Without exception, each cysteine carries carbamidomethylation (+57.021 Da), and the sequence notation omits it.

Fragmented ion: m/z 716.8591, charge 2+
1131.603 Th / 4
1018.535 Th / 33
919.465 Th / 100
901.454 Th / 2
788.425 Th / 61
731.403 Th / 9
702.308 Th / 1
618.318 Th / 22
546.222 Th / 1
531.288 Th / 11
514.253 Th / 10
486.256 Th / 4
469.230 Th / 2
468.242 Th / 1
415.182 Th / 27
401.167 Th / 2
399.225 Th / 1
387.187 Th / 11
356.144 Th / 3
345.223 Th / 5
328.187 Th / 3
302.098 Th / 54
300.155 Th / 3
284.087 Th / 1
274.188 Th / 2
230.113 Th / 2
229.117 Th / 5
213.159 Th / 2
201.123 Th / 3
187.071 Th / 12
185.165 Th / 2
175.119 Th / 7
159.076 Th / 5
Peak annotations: a2 at 159.076, y1 at 175.119, internal LV-CO at 185.165, b2 at 187.071, internal LS at 201.123, internal LV at 213.159, internal DL at 229.117, y2 at 274.188, b3-H2O at 284.087, internal ADL at 300.155, b3 at 302.098, internal DLV at 328.187, y3 at 345.223, a4 at 387.187, internal ADLV at 399.225, b4 at 415.182, a5 at 486.256, b5 at 514.253, y5 at 531.288, y6 at 618.318, b7 at 702.308, y7 at 731.403, y8 at 788.425, y9-H2O at 901.454, y9 at 919.465, y10 at 1018.535
Peptide candidates: {"DADLVMGLSGEAVR": "confident, 99%"}
Modifications: none
Error: +0.6 ppm
Explained intensity: 96%
Cleavages seen: 11 of 13
Taxon: Sordaria macrospora
Neutral mass: 1431.704 Da
Order taken from the database: D1-A2, G10-E11

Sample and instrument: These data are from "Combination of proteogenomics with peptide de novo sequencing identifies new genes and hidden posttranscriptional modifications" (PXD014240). The sample derives from Sordaria macrospora. Experimental condition: strain: R19027 (wild type); genotype: wild type; genome: PRJNA391581; material: mycelium; time: 7 days; medium: BMM liquid medium; method: trypsin digestion, pH 8. The digest was prepared with trypsin.